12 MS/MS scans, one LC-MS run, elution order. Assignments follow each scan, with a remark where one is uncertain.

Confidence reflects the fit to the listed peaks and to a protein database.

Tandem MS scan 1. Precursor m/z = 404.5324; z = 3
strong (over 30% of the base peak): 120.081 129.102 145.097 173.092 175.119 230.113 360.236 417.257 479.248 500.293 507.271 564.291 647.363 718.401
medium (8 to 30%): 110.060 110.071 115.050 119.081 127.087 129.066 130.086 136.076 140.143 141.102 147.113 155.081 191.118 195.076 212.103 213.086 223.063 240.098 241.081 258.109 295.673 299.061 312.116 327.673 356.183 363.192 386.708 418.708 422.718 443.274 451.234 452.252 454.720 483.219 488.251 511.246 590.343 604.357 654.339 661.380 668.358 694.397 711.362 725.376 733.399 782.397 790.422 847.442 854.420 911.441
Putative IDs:
1) ATQEAFM(ox)K(gg)R | high
Precursor mass error: -0.9 ppm; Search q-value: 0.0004; Source protein: Fructose-bisphosphate aldolase B (Aldob, Q91Y97); Neutral mass: 1210.575 Da
Peak identities: imm. F 120.08, a2 145.10, b2-H2O 155.08, b2 173.09, y1 175.12, y4++ 356.18, y2 417.26, b5-H2O 483.22, y3-CH4SO 500.29, y7-H2O++ 511.25, y3 564.29, y4-CH4SO 647.36, y4 711.36, y5-CH4SO 718.40, y5 782.40, y6-CH4SO 847.44, y6 911.44

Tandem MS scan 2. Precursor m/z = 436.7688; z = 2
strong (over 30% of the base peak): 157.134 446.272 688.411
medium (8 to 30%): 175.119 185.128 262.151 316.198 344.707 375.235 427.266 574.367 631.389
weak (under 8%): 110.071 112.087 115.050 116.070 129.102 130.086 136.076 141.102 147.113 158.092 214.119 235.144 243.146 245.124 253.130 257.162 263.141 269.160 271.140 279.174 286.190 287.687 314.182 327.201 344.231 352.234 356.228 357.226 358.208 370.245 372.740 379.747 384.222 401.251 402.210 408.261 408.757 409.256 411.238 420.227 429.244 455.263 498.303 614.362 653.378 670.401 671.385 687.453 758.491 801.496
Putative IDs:
1) ALK(gg)AISR | high
Precursor mass error: -1.0 ppm; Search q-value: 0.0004; Source protein: Isoform 2 of 17-beta-hydroxysteroid dehydrogenase 13 (Hsd17b13, Q8VCR2-2); Neutral mass: 871.523 Da
Peak identities: imm. R-NH3 112.09, a2 157.13, y1-NH3 158.09, y1 175.12, b2 185.13, y2-NH3 245.12, y2 262.15, internal-K(gg)A-CO 286.19, internal-K(gg)A 314.18, y5++ 344.71, internal-LK(gg) 356.23, y3-H2O 357.23, y3-NH3 358.21, y3 375.24, y6++ 401.25, b3-H2O 409.26, b3 427.27, y4-NH3 429.24, y4 446.27, b4 498.30, y5-H2O 670.40, y5-NH3 671.39, y5 688.41, y6 801.50

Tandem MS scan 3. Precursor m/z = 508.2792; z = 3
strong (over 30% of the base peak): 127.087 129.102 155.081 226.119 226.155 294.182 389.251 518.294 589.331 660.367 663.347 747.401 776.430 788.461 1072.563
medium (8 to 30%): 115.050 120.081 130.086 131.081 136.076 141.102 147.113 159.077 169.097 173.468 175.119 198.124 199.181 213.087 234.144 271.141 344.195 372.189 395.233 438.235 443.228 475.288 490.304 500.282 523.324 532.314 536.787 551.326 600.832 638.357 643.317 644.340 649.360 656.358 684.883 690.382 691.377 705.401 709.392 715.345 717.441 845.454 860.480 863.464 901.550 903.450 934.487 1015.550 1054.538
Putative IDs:
1) GPAPKPDLSAAEK(gg)K | high
Precursor mass error: +0.4 ppm; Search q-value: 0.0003; Source protein: CD2-associated protein (Cd2ap, Q9JLQ0); Neutral mass: 1521.816 Da
Peak identities: a2 127.09, y1-H2O 129.10, y1-NH3 130.09, internal-SA-CO 131.08, internal-PA-CO 141.10, y1 147.11, b2 155.08, internal-SA 159.08, internal-PA 169.10, a3 198.12, internal-PD 213.09, b3 226.12, internal-PK 226.16, internal-EK(gg)-CO 344.20, internal-EK(gg) 372.19, y2 389.25, internal-PKPD 438.24, internal-AEK(gg) 443.23, y3-H2O 500.28, y3 518.29, y9++ 536.79, y4 589.33, y10++ 600.83, y11++ 649.36, y5 660.37, b7 663.35, y12++ 684.88, y6 747.40, b8 776.43, b9-H2O 845.45, y7 860.48, b9 863.46, y9 1072.56

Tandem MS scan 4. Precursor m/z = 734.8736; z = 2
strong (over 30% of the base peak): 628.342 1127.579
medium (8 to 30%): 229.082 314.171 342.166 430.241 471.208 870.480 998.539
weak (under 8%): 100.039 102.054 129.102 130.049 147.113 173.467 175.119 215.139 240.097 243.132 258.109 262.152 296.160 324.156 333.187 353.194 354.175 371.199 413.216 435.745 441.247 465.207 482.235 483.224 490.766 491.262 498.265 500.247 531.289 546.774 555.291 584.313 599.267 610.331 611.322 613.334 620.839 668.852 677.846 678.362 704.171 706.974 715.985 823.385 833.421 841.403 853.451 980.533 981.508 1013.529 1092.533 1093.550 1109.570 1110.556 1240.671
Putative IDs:
1) (ac)-GEIEQK(gg)PTPASR | high
Precursor mass error: +0.6 ppm; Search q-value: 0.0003; Source protein: FERM, ARHGEF and pleckstrin domain-containing protein 1 (Farp1, F8VPU2); Neutral mass: 1467.733 Da
Peak identities: b1 100.04, imm. E 102.05, y1 175.12, internal-EI-CO 215.14, b2 229.08, internal-EQ-H2O 240.10, internal-EI 243.13, internal-EQ 258.11, y2 262.15, internal-PTP 296.16, a3 314.17, b3-H2O 324.16, y3 333.19, b3 342.17, y4-NH3 413.22, y4 430.24, y7++ 435.75, internal-K(gg)PT 441.25, b4 471.21, internal-EQK(gg)-H2O 482.24, y8-H2O++ 490.77, y8-NH3++ 491.26, internal-EQK(gg) 500.25, y5 531.29, y9-H2O++ 555.29, b5 599.27, y6-H2O 610.33, internal-IEQK(gg) 613.33, y10++ 620.84, y6 628.34, b6 841.40, y7-NH3 853.45, y7 870.48, y8-H2O 980.53, y8-NH3 981.51, y8 998.54, y9-H2O 1109.57, y9-NH3 1110.56, y9 1127.58, y10 1240.67

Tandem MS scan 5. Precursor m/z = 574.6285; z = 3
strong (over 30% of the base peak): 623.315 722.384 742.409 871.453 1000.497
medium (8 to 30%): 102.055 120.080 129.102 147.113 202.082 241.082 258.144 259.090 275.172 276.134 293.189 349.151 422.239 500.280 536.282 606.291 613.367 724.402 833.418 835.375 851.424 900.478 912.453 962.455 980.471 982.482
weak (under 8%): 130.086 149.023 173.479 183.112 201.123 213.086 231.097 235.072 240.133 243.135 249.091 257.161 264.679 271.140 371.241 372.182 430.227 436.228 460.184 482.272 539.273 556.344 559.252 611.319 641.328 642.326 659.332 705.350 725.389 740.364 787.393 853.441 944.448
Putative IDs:
1) KK(gg)ELEEEVSNFQK | low
2) K(gg)KELEEEVSNFQK | low
Localization is not certain.
Source protein: Septin-11 (Septin11, Q8C1B7); Neutral mass: 1720.864 Da
Peak identities (top candidate): imm. E 102.06, imm. F 120.08, y1-H2O 129.10, y1-NH3 130.09, y1 147.11, internal-SN 202.08, internal-EE-CO 231.10, internal-EE-H2O 241.08, internal-EL 243.14, y2-H2O 257.16, y2-NH3 258.14, internal-EE 259.09, y2 275.17, internal-FQ 276.13, internal-SNF 349.15, b2 371.24, y3 422.24, b6++ 436.23, b3-H2O 482.27, b3 500.28, y4 536.28, y5-NH3 606.29, b4 613.37, y5 623.32, y6-NH3 705.35, y6 722.38, b5-H2O 724.40, b5-NH3 725.39, b5 742.41, y7-H2O 833.42, y7 851.42, b6-H2O 853.44, b6 871.45, y8-H2O 962.46, y8 980.47, b7-H2O 982.48, b7 1000.50

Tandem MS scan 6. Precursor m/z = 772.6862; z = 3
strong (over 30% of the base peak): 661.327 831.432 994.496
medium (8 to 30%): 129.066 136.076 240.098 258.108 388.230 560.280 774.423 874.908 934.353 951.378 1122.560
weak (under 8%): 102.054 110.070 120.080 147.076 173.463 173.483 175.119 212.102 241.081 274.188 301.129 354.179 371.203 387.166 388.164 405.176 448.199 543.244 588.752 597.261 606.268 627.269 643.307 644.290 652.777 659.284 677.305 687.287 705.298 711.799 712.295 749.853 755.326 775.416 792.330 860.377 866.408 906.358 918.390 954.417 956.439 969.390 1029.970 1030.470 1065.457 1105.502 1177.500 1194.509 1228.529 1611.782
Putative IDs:
1) EQFYHSC(cam)K(gg)QYGITGDNVR | high
Precursor mass error: -0.9 ppm; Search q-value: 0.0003; Source protein: CDK5 regulatory subunit-associated protein 3 (Cdk5rap3, Q99LM2); Neutral mass: 2315.037 Da
Peak identities: a1 102.05, imm. H 110.07, imm. F 120.08, imm. Y 136.08, y1 175.12, b2-H2O 240.10, b2-NH3 241.08, b2 258.11, y2 274.19, internal-YH 301.13, y3-NH3 371.20, b3-H2O 387.17, internal-YHS 388.16, y3 388.23, b3 405.18, internal-FYH 448.20, y5-NH3 543.24, y5 560.28, b8-H2O++ 588.75, internal-HSC(cam)K(gg) 627.27, y6-H2O 643.31, b9-H2O++ 652.78, y6 661.33, a5 677.31, b5-H2O 687.29, b5 705.30, b6 792.33, y8 831.43, y14-NH3++ 866.41, y14++ 874.91, b7-H2O 934.35, y15++ 956.44, y9 994.50, y16++ 1029.97, y16++ M+1 1030.47, y10 1122.56, b8 1194.51

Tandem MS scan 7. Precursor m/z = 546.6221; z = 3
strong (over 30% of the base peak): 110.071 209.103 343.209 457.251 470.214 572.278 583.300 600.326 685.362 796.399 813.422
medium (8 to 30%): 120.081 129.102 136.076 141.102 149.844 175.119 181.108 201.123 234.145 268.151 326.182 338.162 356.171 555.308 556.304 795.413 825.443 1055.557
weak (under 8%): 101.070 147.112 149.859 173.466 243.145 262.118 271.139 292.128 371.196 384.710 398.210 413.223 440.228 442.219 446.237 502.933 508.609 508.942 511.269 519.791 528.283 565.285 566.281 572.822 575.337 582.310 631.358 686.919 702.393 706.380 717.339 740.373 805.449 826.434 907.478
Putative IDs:
1) HAFNLK(gg)QLDNPAR | high
Precursor mass error: +0.7 ppm; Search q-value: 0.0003; Source protein: Ubiquitin carboxyl-terminal hydrolase 5 (Usp5, P56399); Neutral mass: 1636.844 Da
Peak identities: imm. Q 101.07, imm. H 110.07, imm. F 120.08, y1 175.12, a2 181.11, b2 209.10, internal-FN 262.12, y3-NH3 326.18, b3-H2O 338.16, y3 343.21, b3 356.17, y7-H2O++ 398.21, b6++ 413.22, y4-NH3 440.23, a4 442.22, internal-AFNL 446.24, y4 457.25, b4 470.21, y8++ 528.28, a5 555.31, b5-H2O 565.29, y5 572.28, b5 583.30, y6 685.36, y11-H2O++ 706.38, y7-H2O 795.41, y7-NH3 796.40, y7 813.42, b6 825.44, y8 1055.56

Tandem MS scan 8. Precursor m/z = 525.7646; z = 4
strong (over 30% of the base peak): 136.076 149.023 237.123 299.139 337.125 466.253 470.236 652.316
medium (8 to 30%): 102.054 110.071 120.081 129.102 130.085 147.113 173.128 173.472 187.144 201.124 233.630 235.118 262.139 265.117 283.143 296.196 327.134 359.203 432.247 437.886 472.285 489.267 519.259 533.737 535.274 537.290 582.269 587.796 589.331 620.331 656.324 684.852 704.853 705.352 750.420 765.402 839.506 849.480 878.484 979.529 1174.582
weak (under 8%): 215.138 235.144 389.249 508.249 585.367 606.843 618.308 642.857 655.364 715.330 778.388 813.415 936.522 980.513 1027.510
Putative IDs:
1) K(gg)FSQVLHDIGENEGGIDK | fairly high
Precursor mass error: +0.5 ppm; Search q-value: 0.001; Neutral mass: 2099.029 Da
Peak identities: imm. E 102.05, imm. H 110.07, imm. F 120.08, y1-H2O 129.10, y1-NH3 130.09, y1 147.11, y2 262.14, y4 432.25, y5 489.27, b8++ 535.27, y6 618.31, b10++ 620.33, b11++ 684.85, y7-NH3 715.33

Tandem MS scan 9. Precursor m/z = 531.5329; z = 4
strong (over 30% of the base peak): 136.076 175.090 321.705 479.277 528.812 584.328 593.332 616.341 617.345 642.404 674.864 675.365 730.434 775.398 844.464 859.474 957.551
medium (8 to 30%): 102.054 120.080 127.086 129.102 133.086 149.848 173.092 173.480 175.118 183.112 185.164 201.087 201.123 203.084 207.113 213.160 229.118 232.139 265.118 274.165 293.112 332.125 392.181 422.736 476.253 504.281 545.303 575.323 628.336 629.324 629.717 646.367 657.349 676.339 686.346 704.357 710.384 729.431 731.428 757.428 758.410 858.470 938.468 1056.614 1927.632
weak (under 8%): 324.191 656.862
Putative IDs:
1) FKEVAEAYEVLSDPK(gg)KR | low
2) FKEVAEAYEVLSDPKK(gg)R | low
Localization is not certain.
Source protein: DnaJ homolog subfamily B member 4 (Dnajb4, Q9D832); Neutral mass: 2122.102 Da
Peak identities (top candidate): imm. E 102.05, imm. F 120.08, imm. Y 136.08, internal-AE-CO 173.09, y1 175.12, internal-LS-H2O 183.11, internal-VL-CO 185.16, internal-AE 201.09, internal-LS 201.12, internal-VL 213.16, internal-EV 229.12, internal-YE-CO 265.12, internal-YE 293.11, y4++ 321.71, internal-YEV 392.18, y6++ 422.74, y7++ 479.28, b4 504.28, y8++ 528.81, b5 575.32, y9-H2O++ 584.33, y9++ 593.33, y4 642.40, y10++ 674.86, y10++ M+1 675.37, b6-H2O 686.35, b6 704.36, y11++ 710.38, y5 757.43, b7 775.40, y6 844.46, b8 938.47, y7 957.55, y8 1056.61

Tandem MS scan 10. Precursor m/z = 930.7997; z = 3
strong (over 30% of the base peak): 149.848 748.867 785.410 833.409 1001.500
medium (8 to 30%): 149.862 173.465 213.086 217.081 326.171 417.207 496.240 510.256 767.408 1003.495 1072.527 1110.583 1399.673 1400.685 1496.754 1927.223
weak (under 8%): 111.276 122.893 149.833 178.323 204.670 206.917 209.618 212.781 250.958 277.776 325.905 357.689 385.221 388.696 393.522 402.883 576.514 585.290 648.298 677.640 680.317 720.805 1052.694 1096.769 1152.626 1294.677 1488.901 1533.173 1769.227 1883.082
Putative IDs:
1) AK(gg)AAETVPDLPSPPTEAPAPASNTSTR | fairly high
Precursor mass error: -2.1 ppm; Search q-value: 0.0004; Source protein: TOM1-like protein 2 (Tom1l2, Q5SRX1); Neutral mass: 2789.377 Da
Peak identities: internal-PD 213.09, internal-PDL 326.17, b3 385.22, y8++ 417.21, internal-PPTEA 496.24, internal-PDLPS 510.26, b5 585.29, y6-NH3 648.30, y15++ 748.87, b7-H2O 767.41, b7 785.41, y8 833.41, y10 1001.50, y20++ 1003.50, y11 1072.53, b10 1110.58, b12 1294.68, y14 1399.67, y14 M+1 1400.69, y15 1496.75

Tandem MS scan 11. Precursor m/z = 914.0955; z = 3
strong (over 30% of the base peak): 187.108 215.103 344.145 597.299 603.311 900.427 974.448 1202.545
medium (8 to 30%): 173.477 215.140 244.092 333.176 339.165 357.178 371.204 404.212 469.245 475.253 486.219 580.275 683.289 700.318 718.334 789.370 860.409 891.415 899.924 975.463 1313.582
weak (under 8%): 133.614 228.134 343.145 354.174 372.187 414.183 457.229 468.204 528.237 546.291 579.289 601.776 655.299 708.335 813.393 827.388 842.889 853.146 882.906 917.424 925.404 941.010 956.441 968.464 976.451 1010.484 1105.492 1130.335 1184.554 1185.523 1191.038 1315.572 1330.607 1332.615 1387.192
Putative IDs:
1) DVELNELEPEK(gg)QPMNAADGAAAGEK | high
Precursor mass error: -0.4 ppm; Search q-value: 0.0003; Source protein: Amino acid transporter heavy chain SLC3A2 (Slc3a2, P10852); Neutral mass: 2739.265 Da
Peak identities: a2 187.11, b2 215.10, internal-LN 228.13, internal-NE 244.09, y3 333.18, internal-ELN-H2O 339.17, internal-PMN 343.15, b3 344.15, internal-EK(gg)-H2O 354.17, internal-ELN 357.18, internal-K(gg)Q 371.20, internal-EK(gg) 372.19, y4 404.21, internal-PMNA 414.18, b4 457.23, y5 475.25, internal-ELNE 486.22, y6 546.29, internal-PEK(gg)Q 597.30, y13++ 601.78, y7 603.31, b6-NH3 683.29, b6 700.32, y8 718.33, y9 789.37, b7 813.39, y16-NH3++ 842.89, y10 860.41, y17-NH3++ 891.42, y17++ 899.92, y17++ M+1 900.43, b8-NH3 925.40, y11-H2O 956.44, y11 974.45, b16++ 976.45, y12 1105.49, y13-NH3 1185.52, y13 1202.55, y14-NH3 1313.58, y14 1330.61

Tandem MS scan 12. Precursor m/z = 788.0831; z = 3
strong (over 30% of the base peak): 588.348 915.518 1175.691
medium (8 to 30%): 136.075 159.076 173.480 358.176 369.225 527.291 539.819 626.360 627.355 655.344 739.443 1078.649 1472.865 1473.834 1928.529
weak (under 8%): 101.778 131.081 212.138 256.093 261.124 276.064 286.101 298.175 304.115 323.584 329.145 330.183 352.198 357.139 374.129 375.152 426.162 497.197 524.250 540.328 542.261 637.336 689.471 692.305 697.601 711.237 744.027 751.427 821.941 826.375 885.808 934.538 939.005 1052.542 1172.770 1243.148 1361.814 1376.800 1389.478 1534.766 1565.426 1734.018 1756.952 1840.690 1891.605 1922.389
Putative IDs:
1) SASTDAPPYPSIPPK(gg)LVSAPPR | fairly high
Precursor mass error: -2.3 ppm; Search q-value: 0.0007; Source protein: SH3 domain-containing protein 19 (Sh3d19, Q91X43); Neutral mass: 2361.227 Da
Peak identities: a2 131.08, imm. Y 136.08, b2 159.08, internal-PY 261.12, internal-STD-H2O 286.10, internal-PSI 298.18, internal-STD 304.12, b4-H2O 329.15, y3-NH3 352.20, internal-PPY 358.18, y3 369.23, internal-ASTD 375.15, y5 527.29, y9++ 539.82, internal-PPYPS 542.26, y10++ 588.35, y6 626.36, internal-PPYPSI 655.34, y7 739.44, y16++ 915.52, y9 1078.65, y10 1175.69, y13 1472.87

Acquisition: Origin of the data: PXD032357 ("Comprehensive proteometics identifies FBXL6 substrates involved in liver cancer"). Sample from Mus musculus. The study asks how FBXL6 overexpression in hepatocytes drives hepatocellular carcinoma by profiling ubiquitinated proteins. Liver tissues were compared: normal liver, tumour-adjacent tissue and HCC tumours from Fbxl6 LSL;Alb-Cre and Alb-Cre mice, with two replicates per tissue group. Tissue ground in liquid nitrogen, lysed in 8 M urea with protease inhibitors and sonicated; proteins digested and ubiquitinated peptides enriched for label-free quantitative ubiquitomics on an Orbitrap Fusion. The sample: material: liver tissue; health: hepatocellular carcinoma. The proteins were cleaved with trypsin. Fragmentation was carried out by HCD, with Orbitrap Fusion as the instrument.